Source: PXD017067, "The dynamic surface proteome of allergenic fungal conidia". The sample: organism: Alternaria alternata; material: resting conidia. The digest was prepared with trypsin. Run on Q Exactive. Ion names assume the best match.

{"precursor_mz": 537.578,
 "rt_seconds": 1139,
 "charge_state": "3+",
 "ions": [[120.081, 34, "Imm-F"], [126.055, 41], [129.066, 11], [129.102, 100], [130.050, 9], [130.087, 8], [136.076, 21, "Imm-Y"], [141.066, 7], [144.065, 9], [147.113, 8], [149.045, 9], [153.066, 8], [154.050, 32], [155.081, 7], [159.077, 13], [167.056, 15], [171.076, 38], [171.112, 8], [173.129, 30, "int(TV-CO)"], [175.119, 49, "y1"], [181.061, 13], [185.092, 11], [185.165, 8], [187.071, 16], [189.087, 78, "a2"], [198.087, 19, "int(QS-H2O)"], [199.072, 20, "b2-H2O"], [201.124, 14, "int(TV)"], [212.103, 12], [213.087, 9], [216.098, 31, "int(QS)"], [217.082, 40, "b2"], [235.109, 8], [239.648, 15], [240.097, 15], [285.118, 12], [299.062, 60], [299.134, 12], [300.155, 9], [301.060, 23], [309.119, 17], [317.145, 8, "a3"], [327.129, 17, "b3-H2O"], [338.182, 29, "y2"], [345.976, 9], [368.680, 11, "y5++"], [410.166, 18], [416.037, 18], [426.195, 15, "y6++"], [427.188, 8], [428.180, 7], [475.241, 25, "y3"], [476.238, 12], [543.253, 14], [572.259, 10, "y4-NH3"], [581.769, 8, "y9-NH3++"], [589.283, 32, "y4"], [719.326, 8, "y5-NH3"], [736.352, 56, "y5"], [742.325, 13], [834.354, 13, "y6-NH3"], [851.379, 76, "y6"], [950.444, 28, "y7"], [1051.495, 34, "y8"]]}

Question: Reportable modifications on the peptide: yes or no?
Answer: No.

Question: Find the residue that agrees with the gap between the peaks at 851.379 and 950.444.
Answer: The gap amounts to 99.065; the matching residue is valine (V) at residue mass 99.068.

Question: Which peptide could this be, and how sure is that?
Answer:
1) SEQSQTVDFNHYR (confidence 99%)

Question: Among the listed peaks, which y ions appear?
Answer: y1, y2, y3, y4, y5, y6, y7 and y8.

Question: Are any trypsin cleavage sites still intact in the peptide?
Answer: No, none.